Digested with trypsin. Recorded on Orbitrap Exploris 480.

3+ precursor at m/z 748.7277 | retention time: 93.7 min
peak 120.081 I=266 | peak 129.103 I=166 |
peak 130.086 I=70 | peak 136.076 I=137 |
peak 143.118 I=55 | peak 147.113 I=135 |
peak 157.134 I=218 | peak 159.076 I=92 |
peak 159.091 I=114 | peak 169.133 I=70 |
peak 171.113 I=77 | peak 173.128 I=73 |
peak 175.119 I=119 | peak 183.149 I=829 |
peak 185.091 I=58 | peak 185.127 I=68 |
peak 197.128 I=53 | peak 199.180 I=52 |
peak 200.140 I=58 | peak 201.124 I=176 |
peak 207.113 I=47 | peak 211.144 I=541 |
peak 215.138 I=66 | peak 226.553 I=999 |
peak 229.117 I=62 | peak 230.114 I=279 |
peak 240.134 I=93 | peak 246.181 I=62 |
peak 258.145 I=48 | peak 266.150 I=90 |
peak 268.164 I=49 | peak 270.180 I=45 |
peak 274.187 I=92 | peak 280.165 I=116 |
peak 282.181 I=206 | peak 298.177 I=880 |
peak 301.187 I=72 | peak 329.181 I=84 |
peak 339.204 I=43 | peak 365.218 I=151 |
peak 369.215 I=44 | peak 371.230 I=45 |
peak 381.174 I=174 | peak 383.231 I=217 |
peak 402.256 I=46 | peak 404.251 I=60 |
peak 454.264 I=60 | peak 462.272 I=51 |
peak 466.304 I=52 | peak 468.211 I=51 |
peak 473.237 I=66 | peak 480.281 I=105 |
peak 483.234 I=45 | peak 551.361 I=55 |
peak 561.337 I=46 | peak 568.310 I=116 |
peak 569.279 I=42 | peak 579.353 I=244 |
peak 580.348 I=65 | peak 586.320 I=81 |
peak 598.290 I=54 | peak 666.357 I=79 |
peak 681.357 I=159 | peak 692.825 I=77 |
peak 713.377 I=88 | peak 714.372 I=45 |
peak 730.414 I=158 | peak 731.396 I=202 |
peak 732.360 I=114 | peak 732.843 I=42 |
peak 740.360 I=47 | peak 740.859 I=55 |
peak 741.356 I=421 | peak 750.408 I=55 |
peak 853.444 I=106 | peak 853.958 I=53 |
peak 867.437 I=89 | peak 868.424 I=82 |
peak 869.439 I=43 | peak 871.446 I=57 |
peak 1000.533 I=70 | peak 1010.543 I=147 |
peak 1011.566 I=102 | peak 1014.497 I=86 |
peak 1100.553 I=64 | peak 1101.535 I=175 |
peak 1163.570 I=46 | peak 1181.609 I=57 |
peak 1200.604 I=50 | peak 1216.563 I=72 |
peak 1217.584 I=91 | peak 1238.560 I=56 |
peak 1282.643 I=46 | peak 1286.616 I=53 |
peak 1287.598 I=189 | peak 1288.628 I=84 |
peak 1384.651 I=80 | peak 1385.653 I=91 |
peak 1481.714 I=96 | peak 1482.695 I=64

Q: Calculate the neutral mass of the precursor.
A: The expression (m/z − 1.00728) × 3 evaluates to 2243.161 Da.

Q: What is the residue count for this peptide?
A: A total of 21 residues.

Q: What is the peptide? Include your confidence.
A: AIPLATPVPPAN(deam)SFWYNSAVK 0.99

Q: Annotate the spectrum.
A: 120.081 is immonium F, 129.103 is y1-H2O, 130.086 is y1-NH3, 136.076 is immonium Y, 147.113 is y1, 157.134 is a2, 159.091 is immonium W, 185.127 is b2, 240.134 is int SAV-H2O, 246.181 is y2, 258.145 is int SAV, 266.150 is int PPA, 280.165 is int TPV-H2O, 282.181 is b3, 298.177 is int TPV, 365.218 is int VPPA, 369.215 is int ATPV, 381.174 is int PPAN(deam), 383.231 is int PLAT, 404.251 is y4, 462.272 is int PVPPA, 466.304 is b5, 468.211 is int PPAN(deam)S, 480.281 is int PLATP, 579.353 is int PLATPV, 681.357 is y6, 692.825 is y12++, 732.843 is y13-NH3++, 741.356 is y13++, 867.437 is y7, 1014.497 is y8, 1101.535 is y9, 1216.563 is y10, 1287.598 is y11, 1384.651 is y12, 1385.653 is y12 M+1, 1481.714 is y13

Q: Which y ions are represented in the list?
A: y1, y2, y4, y6, y7, y8, y9, y10, y11, y12 and y13.

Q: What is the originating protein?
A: ABC-type dipeptide transport system, periplasmic component (Ferpe_1462, H9UDD8), residues 360 to 380.

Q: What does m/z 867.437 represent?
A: m/z 867.437 is due to y7, that is, the last 7 residues (WYNSAVK), charge 1+.